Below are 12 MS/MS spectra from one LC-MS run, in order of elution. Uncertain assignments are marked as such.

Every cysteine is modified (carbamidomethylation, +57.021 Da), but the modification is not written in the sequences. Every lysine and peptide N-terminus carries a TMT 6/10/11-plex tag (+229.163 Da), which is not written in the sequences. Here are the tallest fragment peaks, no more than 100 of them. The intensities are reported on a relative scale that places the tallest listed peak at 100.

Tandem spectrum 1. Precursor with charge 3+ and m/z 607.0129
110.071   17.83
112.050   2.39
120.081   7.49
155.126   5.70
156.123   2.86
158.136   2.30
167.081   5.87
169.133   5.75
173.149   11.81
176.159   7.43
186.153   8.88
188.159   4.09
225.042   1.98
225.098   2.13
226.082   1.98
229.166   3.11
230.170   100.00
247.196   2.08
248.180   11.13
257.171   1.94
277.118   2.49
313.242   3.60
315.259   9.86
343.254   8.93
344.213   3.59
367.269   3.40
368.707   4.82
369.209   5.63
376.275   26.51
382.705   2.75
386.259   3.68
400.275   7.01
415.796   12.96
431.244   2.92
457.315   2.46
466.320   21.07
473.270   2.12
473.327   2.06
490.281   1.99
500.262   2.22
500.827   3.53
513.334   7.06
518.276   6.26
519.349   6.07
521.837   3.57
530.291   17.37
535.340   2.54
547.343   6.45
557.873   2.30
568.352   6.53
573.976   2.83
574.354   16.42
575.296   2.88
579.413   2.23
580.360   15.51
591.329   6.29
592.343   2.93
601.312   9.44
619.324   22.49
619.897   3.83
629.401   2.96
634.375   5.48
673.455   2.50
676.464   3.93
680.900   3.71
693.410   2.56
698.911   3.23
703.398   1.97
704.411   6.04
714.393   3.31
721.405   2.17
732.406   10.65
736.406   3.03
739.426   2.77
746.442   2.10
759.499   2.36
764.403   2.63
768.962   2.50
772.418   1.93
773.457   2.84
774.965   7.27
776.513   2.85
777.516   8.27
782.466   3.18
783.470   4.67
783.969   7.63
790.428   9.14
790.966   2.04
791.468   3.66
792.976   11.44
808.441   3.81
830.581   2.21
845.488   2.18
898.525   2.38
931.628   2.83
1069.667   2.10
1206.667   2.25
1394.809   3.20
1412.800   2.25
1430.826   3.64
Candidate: LGFSSS[+79.9663]PTKK (prob. 0.85)
Labelled peaks:
m/z 230.170: intact tag
m/z 376.275: y1
m/z 466.320: y4++
m/z 574.354: parent-H3PO4+++
m/z 315.259: a1
m/z 790.428: b6-H3PO4
m/z 343.254: b1
m/z 120.081: F immonium
m/z 400.275: b2
m/z 547.343: b3
m/z 519.349: a3
m/z 634.375: b4
m/z 500.827: y5-H3PO4++
m/z 367.269: y2++
m/z 931.628: y4
m/z 693.410: a5
m/z 457.315: y4-H2O++
m/z 721.405: b5
m/z 703.398: b5-H2O

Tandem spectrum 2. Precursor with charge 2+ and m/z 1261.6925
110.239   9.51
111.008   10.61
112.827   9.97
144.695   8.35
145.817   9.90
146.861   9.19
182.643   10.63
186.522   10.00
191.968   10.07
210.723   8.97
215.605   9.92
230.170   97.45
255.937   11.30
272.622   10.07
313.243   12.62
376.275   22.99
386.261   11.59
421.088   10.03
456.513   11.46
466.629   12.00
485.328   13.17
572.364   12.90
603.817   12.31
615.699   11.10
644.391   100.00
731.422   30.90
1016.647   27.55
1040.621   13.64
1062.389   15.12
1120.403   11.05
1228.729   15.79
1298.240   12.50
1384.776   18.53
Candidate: VGVSSKPDSS[+79.9663]PVLSPGNK (prob. 0.90); else VGVSSKPDS[+79.9663]SPVLSPGNK (prob. 0.05)
Localization is not certain.
Labelled peaks (best match):
m/z 644.391: y4
m/z 230.170: intact tag
m/z 731.422: y5
m/z 1016.647: b6
m/z 376.275: y1
m/z 1384.776: b10-H3PO4
m/z 1228.729: b8
m/z 1040.621: y8
m/z 485.328: b3
m/z 572.364: b4
m/z 386.261: b2

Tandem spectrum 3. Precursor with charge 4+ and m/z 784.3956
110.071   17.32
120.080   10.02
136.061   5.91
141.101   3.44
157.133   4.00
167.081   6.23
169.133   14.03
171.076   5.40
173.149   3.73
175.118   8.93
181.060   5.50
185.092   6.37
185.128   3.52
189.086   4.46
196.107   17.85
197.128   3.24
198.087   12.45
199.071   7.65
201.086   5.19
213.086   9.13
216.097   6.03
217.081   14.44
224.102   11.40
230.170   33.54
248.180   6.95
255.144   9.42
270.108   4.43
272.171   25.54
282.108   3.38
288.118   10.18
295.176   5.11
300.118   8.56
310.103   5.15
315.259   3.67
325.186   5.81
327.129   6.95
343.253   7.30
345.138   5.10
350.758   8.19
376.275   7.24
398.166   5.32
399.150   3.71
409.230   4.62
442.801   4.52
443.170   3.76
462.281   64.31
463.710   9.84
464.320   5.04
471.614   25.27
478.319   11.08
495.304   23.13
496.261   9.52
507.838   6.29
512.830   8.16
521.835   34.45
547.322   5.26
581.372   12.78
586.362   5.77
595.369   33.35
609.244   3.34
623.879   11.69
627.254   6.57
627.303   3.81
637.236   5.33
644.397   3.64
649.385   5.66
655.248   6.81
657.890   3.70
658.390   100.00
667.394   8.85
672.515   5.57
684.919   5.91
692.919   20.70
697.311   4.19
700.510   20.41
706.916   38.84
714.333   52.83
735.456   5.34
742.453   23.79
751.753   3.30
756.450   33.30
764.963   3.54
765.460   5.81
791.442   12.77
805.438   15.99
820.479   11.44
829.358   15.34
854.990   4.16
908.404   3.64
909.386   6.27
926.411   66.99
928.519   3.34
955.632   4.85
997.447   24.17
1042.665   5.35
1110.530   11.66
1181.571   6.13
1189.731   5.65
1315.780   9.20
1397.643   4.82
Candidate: LKPSASFGS[+79.9663]PVQSEALAPDSMSHPR (prob. 0.99)
Labelled peaks:
m/z 658.390: b9-H3PO4++
m/z 926.411: y8
m/z 714.333: y6
m/z 706.916: b10-H3PO4++
m/z 521.835: b6++
m/z 230.170: intact tag
m/z 595.369: b7++
m/z 756.450: b11-H3PO4++
m/z 272.171: y2
m/z 997.447: y9
m/z 700.510: b2
m/z 110.071: H immonium
m/z 805.438: b11++
m/z 829.358: y7
m/z 217.081: int. SE
m/z 169.133: int. PV-CO
m/z 198.087: int. QS-H2O
m/z 623.879: b8++
m/z 1110.530: y10
m/z 820.479: b12-H3PO4++
m/z 478.319: b5++
m/z 288.118: int. SEA
m/z 120.080: F immonium
m/z 463.710: y8++
m/z 496.261: y4
m/z 255.144: y2-NH3
m/z 1315.780: b9-H3PO4
m/z 213.086: int. PD
m/z 175.118: y1
m/z 300.118: int. PDS
m/z 350.758: b2++
m/z 512.830: b6-H2O++
m/z 199.071: int. SE-H2O
m/z 343.253: b1
m/z 327.129: int. QSE-H2O
m/z 655.248: int. PDSMSH
m/z 185.092: int. PS
m/z 909.386: y8-NH3
m/z 167.081: int. PS-H2O
m/z 1181.571: y11
m/z 216.097: int. QS
m/z 325.186: int. PVQ
m/z 586.362: b7-H2O++
m/z 1189.731: b7
m/z 672.515: a2
m/z 1042.665: b6
m/z 201.086: int. EA
m/z 345.138: int. QSE
m/z 955.632: b5
m/z 1397.643: y13
m/z 409.230: y3
m/z 442.801: b4++
m/z 189.086: int. SE-CO
m/z 270.108: int. SEA-H2O
m/z 697.311: y6-NH3
m/z 157.133: int. AL-CO
m/z 627.303: y5
m/z 443.170: int. SMSH
m/z 315.259: a1
m/z 908.404: y8-H2O
m/z 185.128: int. AL
m/z 282.108: int. PDS-H2O
m/z 928.519: b14-H3PO4++
m/z 197.128: int. PV

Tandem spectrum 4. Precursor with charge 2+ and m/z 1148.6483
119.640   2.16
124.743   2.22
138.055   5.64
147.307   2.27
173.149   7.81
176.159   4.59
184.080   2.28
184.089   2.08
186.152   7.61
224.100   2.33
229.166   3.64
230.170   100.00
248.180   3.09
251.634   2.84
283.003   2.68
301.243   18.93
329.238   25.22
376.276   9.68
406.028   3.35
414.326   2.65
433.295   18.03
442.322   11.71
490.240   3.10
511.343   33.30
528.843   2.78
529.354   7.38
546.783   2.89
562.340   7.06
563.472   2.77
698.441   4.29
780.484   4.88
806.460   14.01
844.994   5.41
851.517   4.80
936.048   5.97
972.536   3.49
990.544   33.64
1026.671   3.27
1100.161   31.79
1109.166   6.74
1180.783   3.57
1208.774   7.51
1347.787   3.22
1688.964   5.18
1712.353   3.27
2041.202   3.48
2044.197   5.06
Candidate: VLSPT[+79.9663]AAKPSPFEGK (prob. 0.55); else VLS[+79.9663]PTAAKPSPFEGK (prob. 0.40)
Localization is not certain.
Labelled peaks (best match):
m/z 230.170: intact tag
m/z 990.544: y7
m/z 511.343: b3-H2O
m/z 329.238: b1
m/z 301.243: a1
m/z 433.295: y2
m/z 806.460: y5
m/z 442.322: b2
m/z 376.276: y1
m/z 1208.774: b8-H3PO4
m/z 529.354: b3
m/z 562.340: y3
m/z 780.484: b6-H3PO4
m/z 851.517: b7-H3PO4
m/z 972.536: y7-H2O
m/z 414.326: a2

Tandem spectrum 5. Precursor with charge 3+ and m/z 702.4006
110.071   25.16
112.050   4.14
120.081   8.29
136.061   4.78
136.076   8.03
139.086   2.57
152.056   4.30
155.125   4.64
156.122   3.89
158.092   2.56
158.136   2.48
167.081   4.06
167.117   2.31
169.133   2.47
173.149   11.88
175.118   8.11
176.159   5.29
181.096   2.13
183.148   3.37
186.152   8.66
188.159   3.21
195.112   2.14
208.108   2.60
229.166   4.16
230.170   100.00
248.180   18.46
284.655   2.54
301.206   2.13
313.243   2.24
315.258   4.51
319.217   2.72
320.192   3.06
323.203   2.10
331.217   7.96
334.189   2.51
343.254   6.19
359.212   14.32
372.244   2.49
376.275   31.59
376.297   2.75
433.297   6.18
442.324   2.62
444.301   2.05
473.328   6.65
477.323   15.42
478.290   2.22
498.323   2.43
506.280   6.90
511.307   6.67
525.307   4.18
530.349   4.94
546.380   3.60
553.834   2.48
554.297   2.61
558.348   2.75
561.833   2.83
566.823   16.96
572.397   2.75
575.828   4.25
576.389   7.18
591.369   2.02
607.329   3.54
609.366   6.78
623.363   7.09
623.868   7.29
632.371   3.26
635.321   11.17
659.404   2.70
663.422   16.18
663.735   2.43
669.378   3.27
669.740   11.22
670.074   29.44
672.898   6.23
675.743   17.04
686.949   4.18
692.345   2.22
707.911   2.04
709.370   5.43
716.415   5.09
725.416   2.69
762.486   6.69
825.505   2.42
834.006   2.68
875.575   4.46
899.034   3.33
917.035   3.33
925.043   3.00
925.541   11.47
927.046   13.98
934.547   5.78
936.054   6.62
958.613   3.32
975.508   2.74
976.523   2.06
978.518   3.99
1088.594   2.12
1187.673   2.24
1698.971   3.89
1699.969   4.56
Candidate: EFEGKT[+79.9663]LVSVTK (prob. 0.99)
Labelled peaks:
m/z 230.170: intact tag
m/z 376.275: y1
m/z 566.823: b6-H3PO4++
m/z 663.422: y4
m/z 477.323: y2
m/z 359.212: b1
m/z 669.740: parent-H3PO4+++
m/z 635.321: b3
m/z 120.081: F immonium
m/z 331.217: a1
m/z 623.868: b7-H3PO4++ isotope
m/z 576.389: y3
m/z 623.363: b7-H3PO4++
m/z 506.280: b2
m/z 762.486: y5
m/z 672.898: b8-H3PO4++
m/z 716.415: b9-H3PO4++
m/z 875.575: y6
m/z 686.949: y9-H3PO4++
m/z 525.307: b5++
m/z 607.329: a3
m/z 958.613: y7-H3PO4
m/z 478.290: a2
m/z 692.345: b4

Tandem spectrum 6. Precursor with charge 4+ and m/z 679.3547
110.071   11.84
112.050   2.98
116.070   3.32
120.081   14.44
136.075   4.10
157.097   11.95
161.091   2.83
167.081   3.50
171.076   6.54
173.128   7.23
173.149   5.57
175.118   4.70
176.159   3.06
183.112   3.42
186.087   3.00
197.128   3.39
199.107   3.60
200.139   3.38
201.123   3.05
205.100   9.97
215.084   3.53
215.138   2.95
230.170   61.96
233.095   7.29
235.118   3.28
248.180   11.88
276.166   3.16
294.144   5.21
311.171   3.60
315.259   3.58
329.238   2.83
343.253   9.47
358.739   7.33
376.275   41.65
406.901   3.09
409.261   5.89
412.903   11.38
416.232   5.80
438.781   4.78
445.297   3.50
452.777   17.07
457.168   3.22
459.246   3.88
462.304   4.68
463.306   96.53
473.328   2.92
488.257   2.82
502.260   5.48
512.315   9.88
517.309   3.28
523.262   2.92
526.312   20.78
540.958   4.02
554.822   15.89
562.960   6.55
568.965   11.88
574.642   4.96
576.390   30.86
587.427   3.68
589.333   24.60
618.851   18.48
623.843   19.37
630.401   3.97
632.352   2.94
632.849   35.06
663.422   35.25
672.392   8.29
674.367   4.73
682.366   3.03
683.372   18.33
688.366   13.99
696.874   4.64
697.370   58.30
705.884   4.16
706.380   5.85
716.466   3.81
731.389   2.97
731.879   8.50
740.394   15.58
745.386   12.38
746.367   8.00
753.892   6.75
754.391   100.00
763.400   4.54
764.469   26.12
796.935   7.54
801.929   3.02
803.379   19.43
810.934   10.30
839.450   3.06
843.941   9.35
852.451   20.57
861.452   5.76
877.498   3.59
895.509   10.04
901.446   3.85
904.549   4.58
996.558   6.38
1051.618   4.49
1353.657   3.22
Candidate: KETSFGS[+79.9663]SENITMTSLSK (prob. 0.90); else KETSFGSS[+79.9663]ENITMTSLSK (prob. 0.05)
Localization is not certain.
Labelled peaks (best match):
m/z 754.391: b10-H3PO4++
m/z 463.306: y2
m/z 230.170: intact tag
m/z 697.370: b9-H3PO4++
m/z 376.275: y1
m/z 663.422: y4
m/z 632.849: b8-H3PO4++
m/z 576.390: y3
m/z 764.469: y5
m/z 589.333: b7-H3PO4++
m/z 526.312: b5++
m/z 803.379: b10++
m/z 452.777: b4++
m/z 554.822: b6++
m/z 120.081: F immonium
m/z 810.934: b11-H3PO4++
m/z 895.509: y6
m/z 205.100: int. TM-CO
m/z 358.739: b2++
m/z 233.095: int. TM
m/z 173.128: int. SL-CO
m/z 996.558: y7
m/z 409.261: b3++
m/z 861.452: b12-H3PO4++
m/z 904.549: b4
m/z 1051.618: b5
m/z 901.446: b12-H2O++
m/z 716.466: b2
m/z 587.427: b1
m/z 877.498: y6-H2O
m/z 215.084: int. TM-H2O
m/z 445.297: y2-H2O
m/z 183.112: int. SL-H2O
m/z 197.128: int. IT-H2O
m/z 517.309: b5-H2O++
m/z 201.123: int. SL
m/z 215.138: int. IT

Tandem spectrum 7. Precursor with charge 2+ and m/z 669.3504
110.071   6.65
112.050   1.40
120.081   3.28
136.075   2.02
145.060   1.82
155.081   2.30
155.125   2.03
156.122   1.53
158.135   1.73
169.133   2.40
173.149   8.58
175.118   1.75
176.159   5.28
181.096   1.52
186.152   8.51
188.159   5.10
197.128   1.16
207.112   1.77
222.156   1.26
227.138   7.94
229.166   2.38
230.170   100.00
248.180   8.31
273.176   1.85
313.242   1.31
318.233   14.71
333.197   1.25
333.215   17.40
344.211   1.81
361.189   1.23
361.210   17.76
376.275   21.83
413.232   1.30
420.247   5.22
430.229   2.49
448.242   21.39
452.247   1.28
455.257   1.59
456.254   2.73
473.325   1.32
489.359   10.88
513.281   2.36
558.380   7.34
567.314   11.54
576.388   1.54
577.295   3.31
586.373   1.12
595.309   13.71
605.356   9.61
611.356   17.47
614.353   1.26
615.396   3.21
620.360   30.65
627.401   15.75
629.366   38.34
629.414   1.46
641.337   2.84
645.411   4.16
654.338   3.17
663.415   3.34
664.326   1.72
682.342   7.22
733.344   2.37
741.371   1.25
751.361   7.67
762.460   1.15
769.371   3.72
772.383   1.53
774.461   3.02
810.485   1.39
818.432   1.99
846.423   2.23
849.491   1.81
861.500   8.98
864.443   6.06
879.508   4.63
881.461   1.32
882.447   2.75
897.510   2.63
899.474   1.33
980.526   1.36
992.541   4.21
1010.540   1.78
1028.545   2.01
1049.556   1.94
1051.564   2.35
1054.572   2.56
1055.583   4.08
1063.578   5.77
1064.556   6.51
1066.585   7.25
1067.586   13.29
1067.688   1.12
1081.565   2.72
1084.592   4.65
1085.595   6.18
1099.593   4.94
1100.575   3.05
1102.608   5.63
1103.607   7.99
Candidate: MSFSS[+79.9663]LK (prob. 0.85); else MSFS[+79.9663]SLK (prob. 0.10)
Localization is not certain.
Labelled peaks (best match):
m/z 230.170: intact tag
m/z 620.360: parent-H3PO4++
m/z 376.275: y1
m/z 448.242: b2
m/z 361.210: b1
m/z 333.215: a1
m/z 595.309: b3
m/z 567.314: a3
m/z 489.359: y2
m/z 751.361: b5-H3PO4
m/z 558.380: y3-H3PO4
m/z 682.342: b4
m/z 864.443: b6-H3PO4
m/z 420.247: a2
m/z 879.508: y6-H3PO4
m/z 645.411: y4-H3PO4
m/z 577.295: b3-H2O
m/z 120.081: F immonium
m/z 430.229: b2-H2O
m/z 664.326: b4-H2O

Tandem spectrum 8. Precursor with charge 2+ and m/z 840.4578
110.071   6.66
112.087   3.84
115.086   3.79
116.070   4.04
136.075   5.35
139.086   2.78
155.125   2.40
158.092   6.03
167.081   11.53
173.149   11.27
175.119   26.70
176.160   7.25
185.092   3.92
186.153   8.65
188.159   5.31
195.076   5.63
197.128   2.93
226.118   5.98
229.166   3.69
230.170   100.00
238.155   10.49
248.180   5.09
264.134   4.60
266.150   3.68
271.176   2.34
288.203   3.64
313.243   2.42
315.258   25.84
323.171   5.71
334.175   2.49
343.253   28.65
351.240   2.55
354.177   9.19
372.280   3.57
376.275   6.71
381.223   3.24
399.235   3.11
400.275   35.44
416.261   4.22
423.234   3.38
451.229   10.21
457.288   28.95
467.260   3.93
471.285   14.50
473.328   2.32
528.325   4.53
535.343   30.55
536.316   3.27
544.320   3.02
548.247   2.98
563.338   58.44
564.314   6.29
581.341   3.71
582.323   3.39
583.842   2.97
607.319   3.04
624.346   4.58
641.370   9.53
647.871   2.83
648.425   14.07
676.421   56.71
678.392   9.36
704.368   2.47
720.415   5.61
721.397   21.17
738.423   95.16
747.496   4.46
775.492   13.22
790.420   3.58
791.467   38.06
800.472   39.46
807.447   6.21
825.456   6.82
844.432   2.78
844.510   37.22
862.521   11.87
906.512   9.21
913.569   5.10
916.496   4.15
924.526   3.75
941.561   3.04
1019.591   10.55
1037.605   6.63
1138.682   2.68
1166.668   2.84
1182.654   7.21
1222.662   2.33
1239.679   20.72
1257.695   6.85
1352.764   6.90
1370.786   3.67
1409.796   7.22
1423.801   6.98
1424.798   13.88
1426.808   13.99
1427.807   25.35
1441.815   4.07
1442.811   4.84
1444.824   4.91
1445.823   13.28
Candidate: LGYLVS[+79.9663]PPQQIR (prob. 0.99)
Labelled peaks:
m/z 230.170: intact tag
m/z 738.423: y6
m/z 563.338: b3
m/z 676.421: b4
m/z 791.467: parent-H3PO4++
m/z 844.510: b6-H3PO4
m/z 400.275: b2
m/z 535.343: a3
m/z 343.253: b1
m/z 175.119: y1
m/z 315.258: a1
m/z 721.397: y6-NH3
m/z 1239.679: y11-H3PO4
m/z 648.425: a4
m/z 775.492: b5
m/z 1019.591: y9-H3PO4
m/z 451.229: int. PPQQ
m/z 641.370: y5
m/z 906.512: y8-H3PO4
m/z 354.177: int. PQQ
m/z 1182.654: y10-H3PO4
m/z 564.314: int. PPQQI
m/z 807.447: y7-H3PO4
m/z 158.092: y1-NH3
m/z 226.118: int. PQ
m/z 323.171: int. PPQ
m/z 136.075: Y immonium
m/z 624.346: y5-NH3
m/z 747.496: a5
m/z 416.261: y3
m/z 467.260: int. PQQI
m/z 112.087: R-NH3 immonium
m/z 288.203: y2
m/z 372.280: a2
m/z 399.235: y3-NH3
m/z 941.561: b7-H3PO4
m/z 544.320: y4
m/z 1166.668: b9-H3PO4
m/z 334.175: int. GYL
m/z 271.176: y2-NH3

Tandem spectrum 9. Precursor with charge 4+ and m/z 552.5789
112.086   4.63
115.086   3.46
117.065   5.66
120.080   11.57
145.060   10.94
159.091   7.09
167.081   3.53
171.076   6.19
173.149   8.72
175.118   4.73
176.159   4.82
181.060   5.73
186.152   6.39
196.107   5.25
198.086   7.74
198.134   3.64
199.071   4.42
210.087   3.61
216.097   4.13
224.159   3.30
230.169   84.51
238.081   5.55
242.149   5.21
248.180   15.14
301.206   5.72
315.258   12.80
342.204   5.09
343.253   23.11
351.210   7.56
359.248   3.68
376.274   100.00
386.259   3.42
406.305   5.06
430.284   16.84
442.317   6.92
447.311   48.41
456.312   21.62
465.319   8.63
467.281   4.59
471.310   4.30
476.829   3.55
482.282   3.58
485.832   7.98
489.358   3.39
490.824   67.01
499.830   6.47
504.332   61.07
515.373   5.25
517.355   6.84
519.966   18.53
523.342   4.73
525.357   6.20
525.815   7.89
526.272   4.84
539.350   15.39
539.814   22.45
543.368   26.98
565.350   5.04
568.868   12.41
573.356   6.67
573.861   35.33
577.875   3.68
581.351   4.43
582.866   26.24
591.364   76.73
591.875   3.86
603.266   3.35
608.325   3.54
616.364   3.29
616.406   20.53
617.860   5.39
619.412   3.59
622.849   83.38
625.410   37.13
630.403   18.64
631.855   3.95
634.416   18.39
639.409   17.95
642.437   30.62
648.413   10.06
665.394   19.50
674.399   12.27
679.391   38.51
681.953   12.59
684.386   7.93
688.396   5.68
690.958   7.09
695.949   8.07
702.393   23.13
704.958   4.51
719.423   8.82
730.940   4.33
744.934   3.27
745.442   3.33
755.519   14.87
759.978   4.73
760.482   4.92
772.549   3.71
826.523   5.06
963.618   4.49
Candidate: LSLVIRS[+79.9663]PSLLQSGAK (prob. 0.99)
Labelled peaks:
m/z 376.274: y1
m/z 230.169: intact tag
m/z 622.849: b9-H2O++
m/z 591.364: y4
m/z 490.824: b7-H3PO4++
m/z 504.332: y3
m/z 447.311: y2
m/z 679.391: b10-H2O++
m/z 642.437: b4
m/z 543.368: b3
m/z 582.866: b9-H3PO4++
m/z 702.393: y5-NH3
m/z 343.253: b1
m/z 539.814: b7++
m/z 456.312: b6++
m/z 639.409: b10-H3PO4++
m/z 430.284: b2
m/z 539.350: b8-H3PO4++
m/z 755.519: b5
m/z 315.258: a1
m/z 145.060: int. SG
m/z 719.423: y5
m/z 695.949: b11-H3PO4++
m/z 198.086: int. QS-H2O
m/z 351.210: y5-H2O++
m/z 573.356: y4-H2O
m/z 525.357: b3-H2O
m/z 688.396: b10++
m/z 117.065: int. SG-CO
m/z 515.373: a3
m/z 242.149: int. LQ
m/z 760.482: b12-H3PO4++ isotope
m/z 759.978: b12-H3PO4++
m/z 112.086: R-NH3 immonium
m/z 216.097: int. QS
m/z 631.855: b9++
m/z 359.248: y1-NH3
m/z 745.442: b11++ isotope
m/z 224.159: y2++
m/z 744.934: b11++

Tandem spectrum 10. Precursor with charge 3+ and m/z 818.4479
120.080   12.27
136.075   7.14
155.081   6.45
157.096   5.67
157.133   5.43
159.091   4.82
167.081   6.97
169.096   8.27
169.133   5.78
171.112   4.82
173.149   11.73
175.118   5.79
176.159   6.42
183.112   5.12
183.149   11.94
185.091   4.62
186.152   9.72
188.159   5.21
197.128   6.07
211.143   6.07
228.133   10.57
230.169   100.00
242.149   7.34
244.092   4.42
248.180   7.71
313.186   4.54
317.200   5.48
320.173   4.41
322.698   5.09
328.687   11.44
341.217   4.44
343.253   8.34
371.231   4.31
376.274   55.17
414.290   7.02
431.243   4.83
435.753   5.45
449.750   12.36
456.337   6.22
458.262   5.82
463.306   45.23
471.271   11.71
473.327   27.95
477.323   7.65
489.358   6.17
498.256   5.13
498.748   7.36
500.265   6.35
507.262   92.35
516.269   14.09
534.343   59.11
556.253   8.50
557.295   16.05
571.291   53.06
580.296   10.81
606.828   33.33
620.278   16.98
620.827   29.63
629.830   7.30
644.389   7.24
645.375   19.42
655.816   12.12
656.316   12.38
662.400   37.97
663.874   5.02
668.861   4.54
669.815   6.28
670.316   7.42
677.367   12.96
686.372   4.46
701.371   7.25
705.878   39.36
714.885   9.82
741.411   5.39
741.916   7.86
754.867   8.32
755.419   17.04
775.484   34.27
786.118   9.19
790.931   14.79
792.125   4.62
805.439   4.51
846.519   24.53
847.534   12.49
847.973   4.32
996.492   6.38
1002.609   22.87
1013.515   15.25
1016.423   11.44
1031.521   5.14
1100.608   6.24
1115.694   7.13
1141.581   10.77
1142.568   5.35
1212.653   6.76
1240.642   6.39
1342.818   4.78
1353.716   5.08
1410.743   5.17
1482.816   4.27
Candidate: SNS[+79.9663]RLEDQVIGVALQASK (prob. 0.90)
Labelled peaks:
m/z 230.169: intact tag
m/z 507.262: b7-H3PO4++
m/z 534.343: y3
m/z 376.274: y1
m/z 571.291: b8-H3PO4++
m/z 463.306: y2
m/z 705.878: b11-H3PO4++
m/z 662.400: y4
m/z 775.484: y5
m/z 620.827: b9-H3PO4++
m/z 846.519: y6
m/z 1002.609: y8
m/z 645.375: y4-NH3
m/z 755.419: b12-H3PO4++
m/z 620.278: b8++
m/z 1013.515: b7-H3PO4
m/z 790.931: b13-H3PO4++
m/z 677.367: b10-H3PO4++
m/z 449.750: b6-H3PO4++
m/z 328.687: b4-H3PO4++
m/z 1141.581: b8-H3PO4
m/z 228.133: int. QV
m/z 556.253: b7++
m/z 754.867: b11++
m/z 670.316: b9++ isotope
m/z 242.149: int. LQ
m/z 644.389: y4-H2O
m/z 1115.694: y9
m/z 1240.642: b9-H3PO4
m/z 500.265: b3-H3PO4
m/z 669.815: b9++
m/z 157.096: int. GV
m/z 317.200: b1
m/z 1410.743: b11-H3PO4
m/z 322.698: y4-H2O++
m/z 1353.716: b10-H3PO4
m/z 431.243: b2
m/z 171.112: int. IG
m/z 1342.818: y11
m/z 313.186: int. ALQ
m/z 341.217: int. QVI
m/z 244.092: int. DQ

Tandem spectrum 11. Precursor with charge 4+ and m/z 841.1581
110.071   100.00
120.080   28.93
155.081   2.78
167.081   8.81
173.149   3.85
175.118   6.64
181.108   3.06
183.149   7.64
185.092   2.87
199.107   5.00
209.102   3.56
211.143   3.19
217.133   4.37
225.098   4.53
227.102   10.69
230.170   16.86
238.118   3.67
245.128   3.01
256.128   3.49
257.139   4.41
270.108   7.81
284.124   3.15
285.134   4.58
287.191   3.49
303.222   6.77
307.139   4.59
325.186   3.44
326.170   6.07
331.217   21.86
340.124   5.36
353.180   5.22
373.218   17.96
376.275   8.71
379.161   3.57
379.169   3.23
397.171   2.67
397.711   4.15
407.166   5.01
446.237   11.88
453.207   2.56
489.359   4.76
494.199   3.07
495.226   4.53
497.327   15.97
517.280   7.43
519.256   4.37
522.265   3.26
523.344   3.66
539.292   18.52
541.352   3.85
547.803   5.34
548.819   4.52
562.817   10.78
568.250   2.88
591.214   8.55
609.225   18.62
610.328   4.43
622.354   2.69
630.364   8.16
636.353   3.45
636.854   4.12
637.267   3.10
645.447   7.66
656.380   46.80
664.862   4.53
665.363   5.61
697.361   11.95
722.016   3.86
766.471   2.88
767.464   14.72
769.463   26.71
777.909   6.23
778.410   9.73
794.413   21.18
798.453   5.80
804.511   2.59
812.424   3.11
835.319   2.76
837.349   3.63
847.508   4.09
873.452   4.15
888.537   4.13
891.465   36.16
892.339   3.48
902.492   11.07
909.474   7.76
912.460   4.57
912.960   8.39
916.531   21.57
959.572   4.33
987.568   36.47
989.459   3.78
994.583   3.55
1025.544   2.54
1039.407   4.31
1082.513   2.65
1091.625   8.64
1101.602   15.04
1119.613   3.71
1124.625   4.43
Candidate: TPLDLFAHFGPEPGDHSDPLPPSAPS[+79.9663]PTR (prob. 0.99)
Labelled peaks:
m/z 110.071: H immonium
m/z 656.380: b4
m/z 987.568: b7
m/z 891.465: y9-H3PO4
m/z 120.080: F immonium
m/z 769.463: b5
m/z 331.217: b1
m/z 916.531: b6
m/z 794.413: y8-H3PO4
m/z 609.225: int. PGDHSD
m/z 539.292: y5-H3PO4
m/z 373.218: y3
m/z 230.170: intact tag
m/z 1101.602: y11-H3PO4
m/z 697.361: y7-H3PO4
m/z 446.237: y9-H3PO4++
m/z 562.817: b8++
m/z 227.102: int. PE
m/z 778.410: b12++ isotope
m/z 167.081: int. PS-H2O
m/z 912.960: b15++ isotope
m/z 270.108: int. PGD
m/z 183.149: int. PL-CO
m/z 303.222: a1
m/z 175.118: y1
m/z 777.909: b12++
m/z 326.170: int. PLD
m/z 665.363: b10++ isotope
m/z 340.124: int. DHS
m/z 353.180: int. PPSA
m/z 407.166: int. PGDH
m/z 199.107: int. PT
m/z 285.134: int. HF
m/z 912.460: b15++
m/z 225.098: int. HS
m/z 495.226: y9++
m/z 664.862: b10++
m/z 1124.625: b8
m/z 610.328: y6-H3PO4
m/z 257.139: int. HF-CO
m/z 959.572: a7
m/z 397.711: y8-H3PO4++
m/z 888.537: a6
m/z 636.854: b9++ isotope
m/z 541.352: b3
m/z 238.118: int. PSA-H2O
m/z 523.344: b3-H2O
m/z 209.102: int. AH
m/z 256.128: int. PSA
m/z 636.353: b9++
m/z 211.143: int. PL
m/z 284.124: int. GPE
m/z 637.267: y5
m/z 494.199: int. PGDHS
m/z 181.108: int. AH-CO
m/z 185.092: int. PS
m/z 155.081: int. GP

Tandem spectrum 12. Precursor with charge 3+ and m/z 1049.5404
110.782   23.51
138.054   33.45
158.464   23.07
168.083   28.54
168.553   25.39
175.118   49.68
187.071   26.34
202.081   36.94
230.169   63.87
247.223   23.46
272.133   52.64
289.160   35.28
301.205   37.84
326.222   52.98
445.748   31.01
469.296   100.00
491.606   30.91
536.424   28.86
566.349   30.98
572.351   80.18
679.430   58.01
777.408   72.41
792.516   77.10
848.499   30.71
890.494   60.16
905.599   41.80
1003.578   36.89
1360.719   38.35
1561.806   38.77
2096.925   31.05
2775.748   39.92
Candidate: AVS[+79.9663]PLLLTTTNSSEGLSM[+15.9949]GNYIGLINR (prob. 0.90)
Labelled peaks:
m/z 469.296: b3-H3PO4
m/z 572.351: y5
m/z 792.516: b6-H3PO4
m/z 777.408: b5
m/z 230.169: intact tag
m/z 890.494: b6
m/z 679.430: b5-H3PO4
m/z 272.133: y2-NH3
m/z 175.118: y1
m/z 905.599: b7-H3PO4
m/z 301.205: b1
m/z 202.081: int. NS
m/z 1003.578: b7
m/z 289.160: y2
m/z 566.349: b4-H3PO4
m/z 848.499: y7
m/z 187.071: int. EG

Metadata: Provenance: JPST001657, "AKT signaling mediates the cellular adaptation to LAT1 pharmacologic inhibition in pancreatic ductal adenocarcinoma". This sample is of Homo sapiens origin. The protease here was trypsin. For these measurements the instrument was Q Exactive.